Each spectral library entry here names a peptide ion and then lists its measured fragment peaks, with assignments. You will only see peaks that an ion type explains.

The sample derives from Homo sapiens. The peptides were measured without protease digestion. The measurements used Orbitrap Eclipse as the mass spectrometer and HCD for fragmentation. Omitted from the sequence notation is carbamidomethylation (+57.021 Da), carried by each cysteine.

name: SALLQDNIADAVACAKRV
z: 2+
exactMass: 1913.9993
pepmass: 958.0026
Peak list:
mz = 131.080; y = 0.07; id = a2
mz = 159.075; y = 0.19; id = b2
mz = 200.138; y = 0.06; id = internal AK
mz = 230.075; y = 0.07; id = internal DN
mz = 242.149; y = 0.13; id = internal LQ
mz = 244.091; y = 0.08; id = internal QD
mz = 272.159; y = 0.79; id = b3
mz = 274.184; y = 0.11; id = y2
mz = 357.176; y = 0.09; id = internal LQD
mz = 385.246; y = 0.21; id = b4
mz = 402.281; y = 0.09; id = y3
mz = 473.316; y = 0.10; id = y4
mz = 513.303; y = 0.05; id = b5
mz = 616.319; y = 0.05; id = y5-17
mz = 628.332; y = 0.08; id = b6
mz = 633.350; y = 0.16; id = y5
mz = 644.347; y = 0.06; id = y12(2+)
mz = 687.368; y = 0.06; id = y6-17
mz = 704.388; y = 0.38; id = y6
mz = 725.351; y = 0.05; id = b7-17
mz = 742.377; y = 0.06; id = b7
mz = 757.386; y = 0.10; id = y14-17(2+)
mz = 765.887; y = 0.09; id = y14(2+)
mz = 803.449; y = 0.17; id = y7
mz = 822.429; y = 0.13; id = y15(2+)
mz = 838.438; y = 0.06; id = b8-17
mz = 855.449; y = 0.11; id = b8
mz = 874.490; y = 0.61; id = y8
mz = 878.961; y = 0.06; id = y16(2+)
mz = 949.501; y = 0.10; id = parent-17(2+)
mz = 989.514; y = 0.37; id = y9
mz = 1060.553; y = 1.00; id = y10
mz = 1173.631; y = 0.22; id = y11
mz = 1270.669; y = 0.07; id = y12-17
mz = 1287.672; y = 0.37; id = y12
mz = 1385.690; y = 0.08; id = y13-17
mz = 1402.702; y = 0.48; id = y13
mz = 1513.721; y = 0.16; id = b15
mz = 1530.762; y = 0.37; id = y14
mz = 1643.833; y = 0.07; id = y15
mz = 1644.841; y = 0.09; id = y15+i
Conf.: high